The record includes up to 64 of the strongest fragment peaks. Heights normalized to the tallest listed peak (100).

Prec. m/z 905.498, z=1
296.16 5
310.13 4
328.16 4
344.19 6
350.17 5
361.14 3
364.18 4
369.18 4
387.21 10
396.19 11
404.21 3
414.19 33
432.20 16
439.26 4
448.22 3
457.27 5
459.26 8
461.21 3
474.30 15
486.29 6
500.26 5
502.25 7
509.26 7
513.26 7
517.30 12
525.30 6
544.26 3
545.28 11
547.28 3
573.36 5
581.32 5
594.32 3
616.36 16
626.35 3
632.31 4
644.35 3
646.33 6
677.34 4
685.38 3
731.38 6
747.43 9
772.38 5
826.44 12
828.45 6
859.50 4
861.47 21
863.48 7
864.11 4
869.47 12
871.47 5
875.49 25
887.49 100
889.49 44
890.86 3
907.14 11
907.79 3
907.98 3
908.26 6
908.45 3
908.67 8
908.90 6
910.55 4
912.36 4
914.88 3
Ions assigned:
414.19: b5-H2O
616.36: a7
432.20: b5
474.30: y4
517.30: a6
545.28: b6
387.21: internal SSVI
747.43: y7
731.38: b8
457.27: y4-NH3
573.36: y5
626.35: b7-H2O
644.35: b7
404.21: a5
Rank 1: GTSSVIVSR (99%)
Explained intensity: 26%
Backbone bonds with an ion: 6 of 8
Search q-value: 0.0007
Protein: F-box/WD repeat-containing protein 11 (FBXW11, Q9UKB1)
Measured neutral mass: 904.491 Da
Order not shown by the fragments: G1-T2

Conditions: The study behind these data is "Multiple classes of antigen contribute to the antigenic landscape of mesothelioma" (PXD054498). The origin of the sample is Homo sapiens. The peptides went into the measurement without being digested by a protease. Instrument for these spectra: Bruker Daltonics timsTOF series.